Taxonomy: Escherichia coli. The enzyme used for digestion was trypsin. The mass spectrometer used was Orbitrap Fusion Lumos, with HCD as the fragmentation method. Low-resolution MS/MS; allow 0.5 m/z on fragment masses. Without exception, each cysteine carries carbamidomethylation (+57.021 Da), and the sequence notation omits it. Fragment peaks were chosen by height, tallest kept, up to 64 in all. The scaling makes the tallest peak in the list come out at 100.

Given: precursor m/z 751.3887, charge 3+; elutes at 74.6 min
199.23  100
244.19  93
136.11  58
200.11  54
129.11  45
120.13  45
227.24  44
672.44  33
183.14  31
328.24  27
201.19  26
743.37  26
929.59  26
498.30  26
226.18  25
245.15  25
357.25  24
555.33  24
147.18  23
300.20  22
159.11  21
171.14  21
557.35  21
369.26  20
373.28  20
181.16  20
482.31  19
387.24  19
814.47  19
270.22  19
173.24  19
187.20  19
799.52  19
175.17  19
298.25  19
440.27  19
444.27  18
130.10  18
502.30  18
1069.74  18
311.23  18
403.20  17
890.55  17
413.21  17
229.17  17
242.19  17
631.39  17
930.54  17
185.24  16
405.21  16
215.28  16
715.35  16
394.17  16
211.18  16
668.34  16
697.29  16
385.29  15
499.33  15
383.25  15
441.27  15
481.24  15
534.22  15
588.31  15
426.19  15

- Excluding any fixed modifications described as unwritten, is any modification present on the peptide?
  None.

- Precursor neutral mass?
  Multiplying (m/z − 1.00728) by 3 gives a neutral mass of 2251.144 Da.

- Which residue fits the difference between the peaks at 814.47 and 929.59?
  They sit 115.12 apart, and that matches aspartate (D) (residue mass 115.03).

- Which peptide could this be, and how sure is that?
  LISAMDFYPTALDAADISIPK
ID confidence: near certain
Competing matches: nothing close

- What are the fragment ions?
  F immonium (120.13), y1-H2O+ (129.11), Y immonium (136.11), y1+ (147.18), a2+ (199.23), y2-H2O+ (226.18), b2+ (227.24), y2+ (244.19), y3+ (357.25), b4+ (385.29), y4+ (444.27), b5-H2O+ (498.30), y5+ (557.35), b6+ (631.39), y6+ (672.44), y7+ (743.37), y8+ (814.47), y9+ (929.59), y9+ isotope (930.54)

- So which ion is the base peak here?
  m/z 199.23 is assigned as a2+, that is, the first 2 residues (LI), charge 1+, minus CO.

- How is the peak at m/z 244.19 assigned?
  Peak m/z 244.19 -> y2+: the last 2 residues (PK), charge 1+.